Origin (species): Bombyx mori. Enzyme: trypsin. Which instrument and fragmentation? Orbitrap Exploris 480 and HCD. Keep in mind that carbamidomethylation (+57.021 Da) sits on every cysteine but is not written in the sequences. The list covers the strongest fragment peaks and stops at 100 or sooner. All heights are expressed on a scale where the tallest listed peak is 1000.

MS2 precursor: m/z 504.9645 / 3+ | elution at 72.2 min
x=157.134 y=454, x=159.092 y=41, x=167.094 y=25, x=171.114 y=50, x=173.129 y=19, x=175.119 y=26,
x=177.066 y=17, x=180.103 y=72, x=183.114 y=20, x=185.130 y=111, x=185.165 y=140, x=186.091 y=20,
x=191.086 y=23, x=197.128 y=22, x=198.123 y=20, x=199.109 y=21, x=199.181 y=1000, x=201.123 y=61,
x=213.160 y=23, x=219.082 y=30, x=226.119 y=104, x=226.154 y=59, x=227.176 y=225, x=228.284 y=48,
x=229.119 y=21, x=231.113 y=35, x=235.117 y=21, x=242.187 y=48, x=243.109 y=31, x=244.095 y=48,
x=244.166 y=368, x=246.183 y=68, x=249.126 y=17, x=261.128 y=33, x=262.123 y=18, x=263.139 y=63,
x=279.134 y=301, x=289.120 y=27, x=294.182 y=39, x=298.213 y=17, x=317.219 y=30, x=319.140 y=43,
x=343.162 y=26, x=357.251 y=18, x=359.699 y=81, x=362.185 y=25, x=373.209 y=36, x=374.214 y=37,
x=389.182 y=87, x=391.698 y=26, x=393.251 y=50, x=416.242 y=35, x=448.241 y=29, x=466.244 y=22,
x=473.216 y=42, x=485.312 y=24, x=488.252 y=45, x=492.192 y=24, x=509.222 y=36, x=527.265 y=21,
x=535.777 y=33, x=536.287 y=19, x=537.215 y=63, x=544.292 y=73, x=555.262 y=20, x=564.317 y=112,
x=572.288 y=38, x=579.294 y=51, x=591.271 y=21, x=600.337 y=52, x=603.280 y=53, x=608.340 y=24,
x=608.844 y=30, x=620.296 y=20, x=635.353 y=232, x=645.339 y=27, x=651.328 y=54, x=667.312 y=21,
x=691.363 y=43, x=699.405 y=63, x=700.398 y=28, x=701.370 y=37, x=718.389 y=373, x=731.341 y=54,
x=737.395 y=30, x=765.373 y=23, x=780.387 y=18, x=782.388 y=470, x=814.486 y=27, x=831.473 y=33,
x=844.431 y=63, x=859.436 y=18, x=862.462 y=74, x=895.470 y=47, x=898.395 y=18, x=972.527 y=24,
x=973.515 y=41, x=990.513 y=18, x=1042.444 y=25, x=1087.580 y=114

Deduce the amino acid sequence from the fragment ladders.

Precursor: m/z 504.9645; charge: 3+; neutral mass: 1511.872 Da.

y ladder, starting at 19.018 for water plus a proton, read from the C-terminus:
y2 244.166: +225.148 = a gap that could be K + P
y3 357.251: +113.085 = L/I
y4 485.312: +128.061 = Q
y5 600.337: +115.025 = D
y6 699.405: +99.068 = V
y7 862.462: +163.057 = Y
y8 990.513: +128.051 = Q
y9 1087.580: +97.067 = P
The whole peptide (MH+) lies 425.30 above the last y ion, matching a gap of unknown composition

b series, N-terminal residue first, counted from a proton (1.007):
b2 185.130: +184.123 = a gap that could be A + L/I
b3 298.213: +113.083 = L/I
b ion 814.486: +516.273 = a gap of unknown composition

b 298.213 plus y 1087.580 differs from the neutral mass plus two protons by 128.09 = K

The steps fix <184.123>LKPQYVDQL<225.148>, where a mass stands for residues that they leave open. I and L are not distinguished.

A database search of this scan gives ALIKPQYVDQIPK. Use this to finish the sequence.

184.123 Da is AL, whose residues add up to 184.121.
225.148 Da is PK, whose residues add up to 225.148.
Total: 1511.871 Da calculated, 1511.872 Da from the precursor.

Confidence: 0.99
Ions assigned:
- a2, 157.134
- b2, 185.130
- y2-H2O, 226.154
- y2, 244.166
- b3, 298.213
- internal VDQ, 343.162
- y3, 357.251
- internal PQY, 389.182
- y4, 485.312
- internal PQYV, 488.252
- y9-NH3^2, 535.777
- y9^2, 544.292
- y5, 600.337
- internal PQYVD, 603.280
- y10^2, 608.340
- y10^2 iso1, 608.844
- y6, 699.405
- internal PQYVDQ, 731.341
- b7, 814.486
- y7, 862.462
- y8-H2O, 972.527
- y8-NH3, 973.515
- y8, 990.513
- y9, 1087.580